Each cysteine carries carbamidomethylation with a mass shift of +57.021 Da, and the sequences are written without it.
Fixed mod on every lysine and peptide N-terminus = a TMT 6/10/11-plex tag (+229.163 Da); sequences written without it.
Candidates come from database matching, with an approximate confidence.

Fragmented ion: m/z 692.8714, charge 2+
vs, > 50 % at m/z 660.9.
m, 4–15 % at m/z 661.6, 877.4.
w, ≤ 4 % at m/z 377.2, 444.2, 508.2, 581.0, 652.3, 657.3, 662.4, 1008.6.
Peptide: M(ox)MPEFQK, probability 0.90
Modifications: oxidation on M1
Elemental formula: C56[13C]8H103N11[15N]2O16S2
Annotation: 377.2 [b1] | 508.2 [b2] | 877.4 [y5] | 1008.6 [y6]

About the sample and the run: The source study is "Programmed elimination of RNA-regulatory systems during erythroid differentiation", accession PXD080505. Organisms in this study: Homo sapiens and Mus musculus. Sample details: material: sorted blood reticulocytes; method: TMT multiplexed, SPS-MS3 with FAIMS; fraction: BPRP fraction 09. Protein digestion was performed with trypsin. MS/MS fragmentation: CID. The fragment scans are low resolution (about ±0.5 m/z).